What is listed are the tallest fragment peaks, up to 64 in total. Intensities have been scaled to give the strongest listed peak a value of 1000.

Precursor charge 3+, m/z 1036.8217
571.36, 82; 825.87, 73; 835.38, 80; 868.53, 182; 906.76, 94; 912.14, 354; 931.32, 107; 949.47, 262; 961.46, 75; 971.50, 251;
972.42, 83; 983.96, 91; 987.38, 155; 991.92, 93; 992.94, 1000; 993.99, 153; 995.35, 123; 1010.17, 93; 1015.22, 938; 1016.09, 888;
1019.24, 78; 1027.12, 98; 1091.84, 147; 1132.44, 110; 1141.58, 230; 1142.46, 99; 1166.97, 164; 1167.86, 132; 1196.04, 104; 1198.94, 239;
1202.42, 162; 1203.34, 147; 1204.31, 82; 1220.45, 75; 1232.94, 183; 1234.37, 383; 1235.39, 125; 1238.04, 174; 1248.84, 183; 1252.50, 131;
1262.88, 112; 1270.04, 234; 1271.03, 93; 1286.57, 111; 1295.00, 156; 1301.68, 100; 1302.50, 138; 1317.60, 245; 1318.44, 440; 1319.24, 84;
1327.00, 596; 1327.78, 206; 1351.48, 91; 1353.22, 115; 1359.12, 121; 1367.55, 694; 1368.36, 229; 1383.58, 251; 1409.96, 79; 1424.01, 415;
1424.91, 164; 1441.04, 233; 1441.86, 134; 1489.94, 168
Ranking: {"MPDLNAADVEAAMRM(ox)VEGTARSMGIVIED": "tentative", "MPDLNAADVEAAM(ox)RMVEGTARSMGIVIED": "tentative"}
Protein: Large ribosomal subunit protein uL11 (rplK, Q06796)
Location: 113-141
Species: Bacillus subtilis
Neutral mass: 3107.443 Da
Labelled peaks under the best match:
b26(2+)	1367.55
y25(2+)	1327.00
b27(2+)	1424.01
y23(2+)	1234.37
b26(3+)	912.14
y26(2+)	1383.58
b25(2+) or y25-18(2+)	1317.60
y22(2+)	1198.94
y24(2+)	1270.04
y27(2+)	1441.04
b23(2+)	1232.94
b22(2+)	1166.97
y20(2+)	1091.84
b17(2+)	931.32
y19(2+)	1027.12
y18(2+)	991.92
b19(2+)	1010.17
b5	571.36

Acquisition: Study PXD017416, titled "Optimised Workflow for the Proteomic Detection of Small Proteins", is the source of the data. Sample organism: Bacillus subtilis subsp. subtilis str. 168. Experimental condition: strain: 168 trp+; material: cells (intracellular proteins); extract: Lys-C digest; method: LTQ Orbitrap Elite, CID. The fragments were produced by CID. Fragment masses are of low resolution, good to about 0.5 m/z.